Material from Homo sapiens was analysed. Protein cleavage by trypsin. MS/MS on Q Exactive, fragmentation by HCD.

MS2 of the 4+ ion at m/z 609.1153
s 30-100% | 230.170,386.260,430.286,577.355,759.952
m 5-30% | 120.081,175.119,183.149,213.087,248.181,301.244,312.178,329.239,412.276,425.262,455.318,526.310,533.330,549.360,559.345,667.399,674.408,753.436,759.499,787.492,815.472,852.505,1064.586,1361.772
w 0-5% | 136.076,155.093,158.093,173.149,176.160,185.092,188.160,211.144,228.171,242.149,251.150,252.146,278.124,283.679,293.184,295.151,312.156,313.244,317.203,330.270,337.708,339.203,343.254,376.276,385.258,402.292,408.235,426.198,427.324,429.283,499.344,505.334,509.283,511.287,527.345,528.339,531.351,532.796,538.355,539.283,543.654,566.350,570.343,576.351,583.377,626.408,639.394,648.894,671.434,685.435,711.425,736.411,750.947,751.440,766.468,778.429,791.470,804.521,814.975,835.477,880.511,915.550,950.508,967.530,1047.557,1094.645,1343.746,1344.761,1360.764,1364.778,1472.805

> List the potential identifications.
{"[+229.1629]-VTFPLQPK[+229.1629]PDVNLTIHR": "very high"}

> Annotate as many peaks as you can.
  120.08 imm F
  158.09 y_1-NH3+
  175.12 y_1+
  183.15 PL-CO internal
  185.09 PD-CO internal
  211.14 PL internal
  213.09 PD internal
  230.17 cleaved tag
  242.15 LQ internal
  251.15 IH internal
  295.15 y_2-NH3+
  301.24 a_1+
  312.16 PDV internal
  312.18 y_2+
  329.24 b_1+
  339.20 PLQ internal
  402.29 a_2+
  408.24 y_3-NH3+
  412.28 b_2-H2O+
  425.26 y_3+
  426.20 PDVN internal
  427.32 PK[+229.1629]-CO internal
  430.29 b_2+
  455.32 PK[+229.1629] internal
  509.28 y_4-NH3+
  526.31 y_4+
  532.80 y_9++
  539.28 PDVNL internal
  549.36 a_3+
  559.35 b_3-H2O+
  570.34 K[+229.1629]PD internal
  577.36 b_3+
  583.38 QPK[+229.1629] internal
  639.39 y_5+
  667.40 PK[+229.1629]PD internal
  674.41 b_4+
  685.44 b_8++
  711.43 y_10++
  736.41 y_6-NH3+
  750.95 y_11-H2O++
  751.44 y_11-NH3++
  753.44 y_6+
  759.50 a_5+
  759.95 y_11++
  766.47 PK[+229.1629]PDV internal
  787.49 b_5+
  791.47 b_10++
  814.98 y_12-H2O++
  815.47 y_12-NH3++
  835.48 y_7-NH3+
  852.51 y_7+
  880.51 PK[+229.1629]PDVN internal
  915.55 b_6+
  950.51 y_8-NH3+
  967.53 y_8+
  1047.56 y_9-NH3+
  1064.59 y_9+

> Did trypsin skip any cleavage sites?
Zero missed sites.

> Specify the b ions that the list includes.
b1, b2, b3, b4, b5, b6, b8 and b10.

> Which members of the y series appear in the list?
y1, y2, y3, y4, y5, y6, y7, y8, y9, y10 and y11.